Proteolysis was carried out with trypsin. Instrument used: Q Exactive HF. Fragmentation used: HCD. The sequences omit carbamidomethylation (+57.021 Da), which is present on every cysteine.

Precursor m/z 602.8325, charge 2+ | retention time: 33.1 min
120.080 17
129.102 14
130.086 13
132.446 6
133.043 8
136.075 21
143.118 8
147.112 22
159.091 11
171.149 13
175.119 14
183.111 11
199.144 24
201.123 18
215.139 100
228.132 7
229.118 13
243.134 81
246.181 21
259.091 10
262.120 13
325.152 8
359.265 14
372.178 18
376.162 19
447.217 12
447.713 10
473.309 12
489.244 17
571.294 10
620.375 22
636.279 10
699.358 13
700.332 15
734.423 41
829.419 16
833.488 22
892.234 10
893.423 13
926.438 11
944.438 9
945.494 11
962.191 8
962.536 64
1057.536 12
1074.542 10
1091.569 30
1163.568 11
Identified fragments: immonium F (120.080) | y1-H2O (129.102) | y1-NH3 (130.086) | y1 (147.112) | EV-CO internal (201.123) | a2 (215.139) | EV internal (229.118) | b2 (243.134) | y2 (246.181) | EE internal (259.091) | NF internal (262.120) | y3 (359.265) | b3 (372.178) | NFN internal (376.162) | y4 (473.309) | NFNI internal (489.244) | y5 (620.375) | y6 (734.423) | y7 (833.488) | y8-NH3 (945.494) | y8 (962.536) | y9-NH3 (1074.542) | y9 (1091.569)
Rank 1: IEEVNFNIVK [99%]
Mods: none | Molecular formula: C55H89N13O17 | Explained intensity: 67% | Bond coverage: 9 of 9 | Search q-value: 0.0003 | Measured neutral mass: 1203.650 Da | Order not shown by the fragments: none